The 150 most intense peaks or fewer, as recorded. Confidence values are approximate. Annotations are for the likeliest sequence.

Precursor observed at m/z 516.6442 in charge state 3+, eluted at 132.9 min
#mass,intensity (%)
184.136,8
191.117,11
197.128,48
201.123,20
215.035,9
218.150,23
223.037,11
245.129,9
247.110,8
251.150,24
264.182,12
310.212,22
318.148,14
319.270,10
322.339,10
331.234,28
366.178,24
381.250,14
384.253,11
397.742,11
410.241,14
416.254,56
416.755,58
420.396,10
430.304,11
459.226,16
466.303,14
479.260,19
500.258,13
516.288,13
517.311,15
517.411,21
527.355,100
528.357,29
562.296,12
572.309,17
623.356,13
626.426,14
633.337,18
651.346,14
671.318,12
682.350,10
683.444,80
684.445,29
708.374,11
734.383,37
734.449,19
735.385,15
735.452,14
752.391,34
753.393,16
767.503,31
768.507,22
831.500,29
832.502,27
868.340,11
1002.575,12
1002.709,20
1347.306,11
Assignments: 218.150 [y2 +AK]; 331.234 [y3 +I]; 430.304 [y4 +V]; 527.355 [y5 +P]; 264.182 [y5^2]; 626.426 [y6 +V]; 683.444 [y7 +G]; 251.150 [b2 +LH]; 366.178 [b3 +D]; 479.260 [b4 +I]; 651.346 [b6 +TA]; 752.391 [b7 +T]; 201.123 [y2-NH3]; 562.296 [b5-H2O]; 633.337 [b6-H2O]; 734.383 [b7-H2O]; 197.128 [int(VP)]; 310.212 [int(PVI)]; 381.250 [int(PVIA)]; 528.357 [y5 M+1]; 684.445 [y7 M+1]; 735.385 [b7-H2O M+1]; 753.393 [b7 M+1]
Suggested sequence: LHDITATIGVPVIAK, probability 99%
Formula: C71H122N18O20; Monoisotopic mass: 1546.9083 Da; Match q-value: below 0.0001; From protein: Isopentenyl-diphosphate delta-isomerase (fni, Q8KFR5); Protein's organism: Chlorobaculum tepidum; Observed mass: 1546.911 Da; Residues the ladder does not order: L1-H2, T5-A6, A14-K15

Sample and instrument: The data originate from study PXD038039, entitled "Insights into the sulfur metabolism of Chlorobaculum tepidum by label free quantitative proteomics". The sample comes from Chlorobaculum tepidum TLS. The sample: material: whole cell lysate; time: 40 hours post incubation. The proteins underwent trypsin digestion. Fragmentation method: HCD.